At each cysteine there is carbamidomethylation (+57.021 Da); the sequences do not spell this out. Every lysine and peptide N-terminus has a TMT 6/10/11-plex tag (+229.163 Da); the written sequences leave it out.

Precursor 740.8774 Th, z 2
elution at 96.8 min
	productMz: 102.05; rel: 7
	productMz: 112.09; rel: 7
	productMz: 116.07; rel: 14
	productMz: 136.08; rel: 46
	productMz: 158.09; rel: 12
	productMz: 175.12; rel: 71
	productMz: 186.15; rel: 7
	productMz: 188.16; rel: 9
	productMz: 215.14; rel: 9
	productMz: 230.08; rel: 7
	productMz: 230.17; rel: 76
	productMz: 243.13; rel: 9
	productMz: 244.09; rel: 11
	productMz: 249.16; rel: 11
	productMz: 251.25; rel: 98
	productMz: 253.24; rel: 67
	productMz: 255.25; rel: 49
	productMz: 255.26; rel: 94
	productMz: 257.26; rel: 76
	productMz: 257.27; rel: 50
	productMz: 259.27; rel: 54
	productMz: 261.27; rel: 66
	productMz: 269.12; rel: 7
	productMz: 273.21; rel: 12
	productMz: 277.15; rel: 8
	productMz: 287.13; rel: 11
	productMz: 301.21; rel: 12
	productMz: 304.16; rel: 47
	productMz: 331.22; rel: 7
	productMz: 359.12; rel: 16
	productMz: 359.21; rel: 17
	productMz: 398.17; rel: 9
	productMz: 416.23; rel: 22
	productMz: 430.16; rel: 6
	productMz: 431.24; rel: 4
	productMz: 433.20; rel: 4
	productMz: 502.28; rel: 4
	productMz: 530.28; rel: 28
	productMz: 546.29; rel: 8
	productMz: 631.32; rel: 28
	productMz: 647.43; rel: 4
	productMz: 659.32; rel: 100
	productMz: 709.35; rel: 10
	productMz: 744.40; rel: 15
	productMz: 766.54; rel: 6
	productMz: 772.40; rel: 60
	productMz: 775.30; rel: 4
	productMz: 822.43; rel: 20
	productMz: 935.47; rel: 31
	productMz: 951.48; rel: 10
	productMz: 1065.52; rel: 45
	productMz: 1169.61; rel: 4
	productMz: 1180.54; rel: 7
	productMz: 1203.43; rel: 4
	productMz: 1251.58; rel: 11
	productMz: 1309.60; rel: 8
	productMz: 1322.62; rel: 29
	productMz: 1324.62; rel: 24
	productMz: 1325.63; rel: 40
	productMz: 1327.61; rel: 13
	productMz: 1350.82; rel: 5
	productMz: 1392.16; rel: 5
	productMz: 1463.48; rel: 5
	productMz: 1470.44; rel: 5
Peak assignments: 175.12 y1+ +R | 304.16 y2+ +E | 433.20 y3+ +E | 546.29 y4+ +L | 709.35 y5+ +Y | 822.43 y6+ +I | 951.48 y7+ +E | 1065.52 y8+ +N | 1180.54 y9+ +D | 301.21 b1+ +A | 416.23 b2+ +D | 530.28 b3+ +N | 659.32 b4+ +E | 772.40 b5+ +I | 935.47 b6+ +Y | 158.09 y1-NH3+ | 287.13 y2-NH3+ | 273.21 a1+ | 502.28 a3+ | 631.32 a4+ | 744.40 a5+ | 359.12 int DNE | 102.05 imm(E) | 112.09 imm(R-NH3) | 136.08 imm(Y) | 230.17 intact tag
Rank 1: ADNEIYLEER (firm, 99%)
Monoisotopic mass: 1479.7408 Da; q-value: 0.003

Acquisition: Source organism: Mytilus galloprovincialis. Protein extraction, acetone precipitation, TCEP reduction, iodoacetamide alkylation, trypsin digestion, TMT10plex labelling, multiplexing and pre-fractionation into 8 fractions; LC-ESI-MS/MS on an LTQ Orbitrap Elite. Protease for the digest: trypsin. The mass spectrometer used for acquisition was LTQ Orbitrap Elite.